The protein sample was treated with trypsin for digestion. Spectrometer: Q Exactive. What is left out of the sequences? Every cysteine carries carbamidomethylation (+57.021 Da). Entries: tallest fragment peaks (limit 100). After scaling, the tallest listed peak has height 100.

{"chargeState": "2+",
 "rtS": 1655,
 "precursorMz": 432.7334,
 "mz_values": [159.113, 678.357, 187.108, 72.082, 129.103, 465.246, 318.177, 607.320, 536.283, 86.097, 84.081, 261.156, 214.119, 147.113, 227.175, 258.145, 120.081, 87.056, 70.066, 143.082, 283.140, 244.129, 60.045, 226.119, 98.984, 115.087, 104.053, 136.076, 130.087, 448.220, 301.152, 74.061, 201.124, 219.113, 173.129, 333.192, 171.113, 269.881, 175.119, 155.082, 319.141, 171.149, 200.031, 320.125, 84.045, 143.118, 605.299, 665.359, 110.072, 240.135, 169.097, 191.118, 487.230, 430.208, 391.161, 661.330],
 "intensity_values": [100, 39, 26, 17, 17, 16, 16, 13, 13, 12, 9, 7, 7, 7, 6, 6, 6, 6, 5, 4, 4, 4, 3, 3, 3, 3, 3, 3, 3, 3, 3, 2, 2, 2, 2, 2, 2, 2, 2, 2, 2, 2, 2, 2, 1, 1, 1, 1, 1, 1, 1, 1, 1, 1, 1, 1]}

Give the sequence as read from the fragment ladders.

Given a precursor m/z of 432.7334 and a charge of 2+, the neutral mass equals 863.452 Da.

y series | from C-terminus | start H2O + H+ (19.018):
y1 147.113: +128.095 = K
y2 261.156: +114.043 = N
y3 318.177: +57.021 = G
y4 465.246: +147.069 = F
y5 536.283: +71.037 = A
y6 607.320: +71.037 = A
y7 678.357: +71.037 = A
From the last y ion to the whole peptide (MH+): 186.10 = maybe S + V; order not shown

Reading the b ions from the N-terminus, with a proton (1.007) as the start:
b2 187.108: +186.101 = maybe S + V; order not shown
b3 258.145: +71.037 = A

That gives [186.101 Da]AAAFGNK; these steps do not settle the rest.

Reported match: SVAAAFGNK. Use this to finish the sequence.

186.101: SV, 186.100 by calculation
The peptide's calculated mass is 863.450 Da.

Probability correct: 99%
Fragment ions:
- 60.045: a1
- 72.082: imm. V
- 84.081: imm. K-NH3
- 87.056: imm. N
- 115.087: int. AA-CO
- 120.081: imm. F
- 129.103: y1-H2O
- 130.087: y1-NH3
- 143.082: int. AA
- 143.118: int. VA-CO
- 147.113: y1
- 159.113: a2
- 169.097: b2-H2O
- 171.113: int. VA
- 187.108: b2
- 191.118: int. AF-CO
- 214.119: int. AAA
- 219.113: int. AF
- 240.135: b3-H2O
- 244.129: y2-NH3
- 258.145: b3
- 261.156: y2
- 301.152: y3-NH3
- 318.177: y3
- 319.141: int. FGN
- 448.220: y4-NH3
- 465.246: y4
- 536.283: y5
- 607.320: y6
- 661.330: y7-NH3
- 678.357: y7